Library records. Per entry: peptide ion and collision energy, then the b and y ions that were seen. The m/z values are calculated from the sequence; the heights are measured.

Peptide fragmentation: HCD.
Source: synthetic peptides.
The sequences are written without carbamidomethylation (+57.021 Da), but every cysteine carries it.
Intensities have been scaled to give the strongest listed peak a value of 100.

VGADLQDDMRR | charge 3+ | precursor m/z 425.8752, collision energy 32
588.775(100.00) y10++
467.232(56.01) y7++
175.119(31.01) y1+
560.264(23.00) y9++
524.746(16.00) y8++
157.097(12.00) b2+
231.634(11.00) y3++
289.147(11.00) y4++
462.261(9.00) y3+
410.690(5.00) y6++
577.287(5.00) y4+
228.134(4.00) b3+
346.661(2.00) y5++
692.314(2.00) y5+

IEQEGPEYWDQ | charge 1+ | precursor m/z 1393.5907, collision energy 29
837.341(100.00) y6+
894.363(91.02) y7+
946.415(58.01) b8+
783.352(39.99) b7+
448.183(37.99) y3+
1132.495(37.01) b9+
611.246(32.01) y4+
371.193(21.00) b3+
1023.405(21.00) y8+
262.103(18.01) y2+
1247.521(18.01) b10+
500.235(17.00) b4+
557.257(17.00) b5+
1151.464(16.00) y9+
147.076(11.00) y1+
243.134(9.00) b2+
654.309(5.00) b6+
740.289(3.00) y5+

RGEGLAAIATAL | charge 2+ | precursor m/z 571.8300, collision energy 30
655.352(100.00) b7+
384.722(64.01) b8++
768.436(58.01) b8+
839.473(49.00) b9+
203.139(36.01) y2+
328.180(31.01) b7++
420.240(30.00) b9++
940.521(26.00) b10+
470.764(17.00) b10++
132.102(15.00) y1+
584.315(14.00) b6+
1011.558(13.00) b11+
304.187(9.00) y3+
375.224(4.00) y4+
513.278(4.00) b5+
292.661(2.00) b6++
343.172(2.00) b3+
506.283(2.00) b11++

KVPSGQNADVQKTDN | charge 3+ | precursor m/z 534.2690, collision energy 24
819.384(100.00) y7+
605.289(97.02) y5+
391.711(83.01) b8++
687.318(74.02) y13++
704.357(58.98) y6+
228.171(52.98) b2+
734.873(46.00) b14++
449.225(45.00) b9++
897.442(42.99) b9+
711.378(38.99) b7+
356.193(37.99) b7++
477.230(34.01) y4+
352.682(31.01) y6++
498.759(30.00) b10++
133.061(25.00) y1+
597.336(23.00) b6+
782.416(15.00) b8+
303.148(12.00) y5++
410.196(12.00) y7++
677.360(12.00) b13++
445.714(11.00) y8++
890.421(11.00) y8+
562.788(10.00) b11++
248.088(9.00) y2+
502.736(9.00) y9++
299.171(7.00) b6++
996.511(7.00) b10+
349.135(6.00) y3+
325.223(5.00) b3+
412.255(5.00) b4+
469.277(4.00) b5+
1004.464(4.00) y9+
626.836(3.00) b12++
595.276(2.00) y11++
638.792(2.00) y12++
736.852(2.00) y14++
1124.569(2.00) b11+
566.765(1.00) y10++

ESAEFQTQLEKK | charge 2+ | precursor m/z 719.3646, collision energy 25
1021.568(100.00) y8+
611.327(91.02) y10++
746.441(77.98) y6+
874.499(68.99) y7+
275.208(68.02) y2+
654.843(62.01) y11++
417.162(39.99) b4+
575.809(37.99) y9++
1150.610(34.01) y9+
147.113(33.01) y1+
404.250(26.00) y3+
511.287(26.00) y8++
517.334(25.00) y4+
645.393(23.00) y5+
288.119(20.00) b3+
1221.647(18.99) y10+
1163.521(16.00) b10+
564.230(15.00) b5+
217.082(14.00) b2+
692.289(11.00) b6+
1034.479(10.00) b9+
921.395(7.00) b8+
793.336(5.00) b7+
1291.616(5.00) b11+

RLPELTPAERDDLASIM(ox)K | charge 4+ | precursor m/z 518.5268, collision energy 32
681.340(100.00) y12++
609.372(81.01) b5+
496.288(79.98) b4+
454.562(39.99) y12+++
710.420(18.99) b6+
355.713(18.01) b6++
632.814(18.01) y11++
294.148(16.00) y2+
270.192(9.00) b2+
147.113(8.00) y1+
494.264(8.00) y4+
565.301(7.00) y5+
597.295(6.00) y10++
731.864(6.00) y13++
601.305(5.00) y16+++
678.385(4.00) y6+
407.232(3.00) y3+
697.357(3.00) b12++
184.126(2.00) b3++
248.648(2.00) b4++
305.190(2.00) b5++
488.245(2.00) y13+++
532.774(1.00) y9++
753.899(1.00) b13++

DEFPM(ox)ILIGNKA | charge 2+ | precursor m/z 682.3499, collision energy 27
486.781(100.00) y9++
560.315(73.00) y10++
972.555(66.02) y9+
245.077(64.01) b2+
389.214(32.01) y4+
502.298(22.00) y5+
392.145(14.00) b3+
615.382(12.00) y6+
862.401(9.00) b7+
975.486(9.00) b8+
1119.623(9.00) y10+
218.150(8.00) y2+
728.466(6.00) y7+
749.317(6.00) b6+
875.502(6.00) y8+
332.193(3.00) y3+
636.233(3.00) b5+
489.198(2.00) b4+
438.255(1.00) y8++

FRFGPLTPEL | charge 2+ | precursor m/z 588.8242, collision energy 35
819.451(100.00) b7+
358.197(93.02) y3+
718.404(27.00) b6+
1045.547(15.00) b9+
261.145(9.00) y2+
132.102(8.00) y1+
459.245(8.00) y4+
304.177(7.00) b2+
508.267(7.00) b4+
303.163(5.00) b5++
410.229(3.00) b7++
458.756(3.00) b8++
605.319(3.00) b5+
451.245(2.00) b3+
359.705(1.00) b6++

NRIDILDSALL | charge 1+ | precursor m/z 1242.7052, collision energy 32
840.457(100.00) b7+
499.262(32.01) b4+
612.346(7.00) b5+
1111.611(7.00) b10+
271.151(5.00) b2+
725.430(4.00) b6+
998.527(4.00) b9+
384.235(3.00) b3+
927.489(3.00) b8+
1128.662(1.00) y10+